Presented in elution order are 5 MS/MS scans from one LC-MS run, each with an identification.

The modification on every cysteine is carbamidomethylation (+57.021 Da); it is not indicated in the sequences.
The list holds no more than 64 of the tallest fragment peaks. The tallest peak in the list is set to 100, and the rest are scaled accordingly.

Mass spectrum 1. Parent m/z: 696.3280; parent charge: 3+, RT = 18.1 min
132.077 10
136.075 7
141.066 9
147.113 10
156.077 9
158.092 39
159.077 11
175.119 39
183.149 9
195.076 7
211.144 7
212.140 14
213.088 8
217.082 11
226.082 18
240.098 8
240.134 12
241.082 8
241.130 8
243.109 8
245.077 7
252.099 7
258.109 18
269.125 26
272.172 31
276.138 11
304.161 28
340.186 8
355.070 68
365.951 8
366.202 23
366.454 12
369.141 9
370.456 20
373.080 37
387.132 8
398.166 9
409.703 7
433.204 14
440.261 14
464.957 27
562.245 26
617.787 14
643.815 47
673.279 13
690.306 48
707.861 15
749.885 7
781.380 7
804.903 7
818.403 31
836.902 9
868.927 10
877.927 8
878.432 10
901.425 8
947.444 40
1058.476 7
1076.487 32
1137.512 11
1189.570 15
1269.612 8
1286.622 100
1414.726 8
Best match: (ac)-NQEQMKPLEEKQEEER
Confidence: 99%
Mods: acetylation on the N-terminus | Species: Homo sapiens
Labelled peaks: 175.119 = y1, 304.161 = y2, 433.204 = y3, 562.245 = y4, 690.306 = y5, 818.403 = y6, 409.703 = y6(2+), 947.444 = y7, 1076.487 = y8, 1189.570 = y9, 1286.622 = y10, 643.815 = y10(2+), 1414.726 = y11, 707.861 = y11(2+), 158.092 = y1-17, 673.279 = y5-17, 1058.476 = y8-18, 183.149 = int. PL-28, 211.144 = int. PL, 240.098 = int. QE-18, 258.109 = int. QE, 340.186 = int. PLE

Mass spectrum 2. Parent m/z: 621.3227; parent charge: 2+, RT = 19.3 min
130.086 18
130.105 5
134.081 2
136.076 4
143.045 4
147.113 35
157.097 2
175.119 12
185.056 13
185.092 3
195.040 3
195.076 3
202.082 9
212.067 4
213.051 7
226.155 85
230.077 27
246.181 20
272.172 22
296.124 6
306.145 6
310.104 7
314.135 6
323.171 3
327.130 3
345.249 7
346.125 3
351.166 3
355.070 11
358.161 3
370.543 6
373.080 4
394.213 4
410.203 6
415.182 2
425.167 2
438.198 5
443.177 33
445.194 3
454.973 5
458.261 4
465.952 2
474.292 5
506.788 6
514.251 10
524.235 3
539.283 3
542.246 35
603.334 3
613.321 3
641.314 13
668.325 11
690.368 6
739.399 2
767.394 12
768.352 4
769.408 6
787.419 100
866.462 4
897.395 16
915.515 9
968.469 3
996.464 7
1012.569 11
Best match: DNPKPSQ(deam)EVVK
Confidence: 99%
Mods: deamidation on Q7 | Species: Homo sapiens
Labelled peaks: 147.113 = y1, 246.181 = y2, 345.249 = y3, 474.292 = y4, 603.334 = y5, 690.368 = y6, 787.419 = y7, 394.213 = y7(2+), 915.515 = y8, 458.261 = y8(2+), 1012.569 = y9, 506.788 = y9(2+), 230.077 = b2, 327.130 = b3, 768.352 = b7, 897.395 = b8, 996.464 = b9, 130.086 = y1-17, 769.408 = y7-18, 212.067 = b2-18, 213.051 = b2-17, 310.104 = b3-17, 438.198 = b4-17, 202.082 = a2, 968.469 = a9, 157.097 = int. PS-28, 185.092 = int. PS, 226.155 = int. PK, 296.124 = int. PSQ(deam)-18, 314.135 = int. PSQ(deam), 346.125 = int. SQ(deam)E, 358.161 = int. Q(deam)EV, 443.177 = int. PSQ(deam)E, 445.194 = int. SQ(deam)EV, 539.283 = int. PKPSQ(deam), 542.246 = int. PSQ(deam)EV, 641.314 = int. PSQ(deam)EVV, 668.325 = int. PKPSQ(deam)E

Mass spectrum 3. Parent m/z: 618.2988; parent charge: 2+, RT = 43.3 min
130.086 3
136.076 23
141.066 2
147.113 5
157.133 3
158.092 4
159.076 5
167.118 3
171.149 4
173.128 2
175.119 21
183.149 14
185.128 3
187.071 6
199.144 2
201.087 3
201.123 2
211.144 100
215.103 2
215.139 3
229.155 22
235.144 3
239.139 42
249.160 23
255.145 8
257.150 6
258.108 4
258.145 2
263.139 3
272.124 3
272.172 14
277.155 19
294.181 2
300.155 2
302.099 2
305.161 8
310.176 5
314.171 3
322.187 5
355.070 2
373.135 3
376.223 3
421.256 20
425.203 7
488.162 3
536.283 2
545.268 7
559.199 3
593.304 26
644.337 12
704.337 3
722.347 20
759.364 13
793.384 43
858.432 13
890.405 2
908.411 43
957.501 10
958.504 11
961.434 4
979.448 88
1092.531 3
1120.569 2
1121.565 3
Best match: (ac)-TLADAEGDVFR
Confidence: 99%
Mods: acetylation on the N-terminus | Species: Homo sapiens
Labelled peaks: 175.119 = y1, 322.187 = y2, 421.256 = y3, 536.283 = y4, 593.304 = y5, 722.347 = y6, 793.384 = y7, 908.411 = y8, 979.448 = y9, 1092.531 = y10, 257.150 = b2, 158.092 = y1-17, 305.161 = y2-17, 704.337 = y6-18, 890.405 = y8-18, 961.434 = y9-18, 239.139 = b2-18, 310.176 = b3-18, 425.203 = b4-18, 229.155 = a2, 157.133 = int. LA-28, 159.076 = int. AD-28, 185.128 = int. LA, 187.071 = int. AD, 201.087 = int. AE, 215.103 = int. DV, 258.108 = int. ADA, 272.124 = int. GDV, 300.155 = int. LAD, 302.099 = int. EGD, 373.135 = int. DAEG

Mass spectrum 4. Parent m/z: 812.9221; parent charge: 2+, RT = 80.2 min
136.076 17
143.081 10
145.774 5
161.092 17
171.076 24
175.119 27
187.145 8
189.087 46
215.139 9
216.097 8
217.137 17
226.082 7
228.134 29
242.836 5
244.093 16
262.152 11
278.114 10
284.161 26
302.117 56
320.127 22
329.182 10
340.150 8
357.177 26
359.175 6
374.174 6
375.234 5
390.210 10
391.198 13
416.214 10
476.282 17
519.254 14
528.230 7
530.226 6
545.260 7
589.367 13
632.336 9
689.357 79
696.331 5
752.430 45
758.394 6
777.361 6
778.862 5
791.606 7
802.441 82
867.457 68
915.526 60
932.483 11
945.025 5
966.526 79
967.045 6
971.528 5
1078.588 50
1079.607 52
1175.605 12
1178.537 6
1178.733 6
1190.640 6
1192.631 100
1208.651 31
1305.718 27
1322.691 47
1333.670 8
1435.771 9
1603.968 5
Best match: STLNELVDYITISR picked at isotope +1
Confidence: 90%
Mods: none | Species: Homo sapiens
Labelled peaks: 175.119 = y1, 262.152 = y2, 375.234 = y3, 476.282 = y4, 589.367 = y5, 752.430 = y6, 867.457 = y7, 966.526 = y8, 1079.607 = y9, 1208.651 = y10, 1322.691 = y11, 1435.771 = y12, 189.087 = b2, 416.214 = b4, 545.260 = b5, 1190.640 = y10-18, 171.076 = b2-18, 284.161 = b3-18, 528.230 = b5-17, 161.092 = a2, 187.145 = int. TL-28, 215.139 = int. TL, 216.097 = int. NE-28, 226.082 = int. NE-18, 228.134 = int. LN, 244.093 = int. NE, 329.182 = int. TLN, 357.177 = int. LNE, 136.076 = imm. Y
Probable second peptide in the scan: STMINYLLGLENTR (2+, m/z 812.92): 320.127 = b3, 390.210 = y3, 519.254 = y4, 632.336 = y5, 689.357 = y6, 802.441 = y7, 915.526 = y8, 1078.588 = y9, 1192.631 = y10, 1305.718 = y11

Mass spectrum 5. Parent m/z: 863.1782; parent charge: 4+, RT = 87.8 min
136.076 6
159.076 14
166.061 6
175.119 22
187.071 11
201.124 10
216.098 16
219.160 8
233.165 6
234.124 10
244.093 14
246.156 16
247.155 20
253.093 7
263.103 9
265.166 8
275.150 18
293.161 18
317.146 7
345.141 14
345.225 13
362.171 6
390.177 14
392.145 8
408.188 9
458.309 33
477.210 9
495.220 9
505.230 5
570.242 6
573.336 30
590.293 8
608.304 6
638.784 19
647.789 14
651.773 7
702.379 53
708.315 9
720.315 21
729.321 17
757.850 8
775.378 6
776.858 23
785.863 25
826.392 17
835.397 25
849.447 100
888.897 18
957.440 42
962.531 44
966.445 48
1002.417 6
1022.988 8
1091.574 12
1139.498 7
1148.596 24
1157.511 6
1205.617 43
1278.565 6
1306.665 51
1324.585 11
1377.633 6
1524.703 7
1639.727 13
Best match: (ac)-LHDSISEEGFHYLVFDLVTGGELFEDIVAR
Confidence: 99%
Mods: acetylation on the N-terminus
Labelled peaks: 175.119 = y1, 246.156 = y2, 345.225 = y3, 458.309 = y4, 573.336 = y5, 702.379 = y6, 849.447 = y7, 962.531 = y8, 1091.574 = y9, 1148.596 = y10, 1205.617 = y11, 1306.665 = y12, 293.161 = b2, 408.188 = b3, 495.220 = b4, 608.304 = b5, 477.210 = b8(2+), 1157.511 = b10, 647.789 = b11(2+), 729.321 = b12(2+), 785.863 = b13(2+), 835.397 = b14(2+), 966.445 = b16(2+), 1022.988 = b17(2+), 275.150 = b2-18, 390.177 = b3-18, 590.293 = b5-18, 1139.498 = b10-18, 638.784 = b11-18(2+), 720.315 = b12-18(2+), 776.858 = b13-18(2+), 826.392 = b14-18(2+), 957.440 = b16-18(2+), 265.166 = a2, 159.076 = int. TG, 187.071 = int. EG, 201.124 = int. SI, 216.098 = int. TGG, 244.093 = int. GGE, 253.093 = int. HD, 263.103 = int. FD, 345.141 = int. TGGE, 362.171 = int. VFD, 392.145 = int. FED, 505.230 = int. LFED, 136.076 = imm. Y

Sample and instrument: The origin of the sample is Homo sapiens. Recorded for this sample: clinical group: histologically normal; time: fetal; material: heart; extract: SDS-PAGE gel protein fractionation; method: gel fractionation, LTQ Orbitrap Velos; fraction: 15. Protein digestion was performed with trypsin. Fragmentation method: HCD.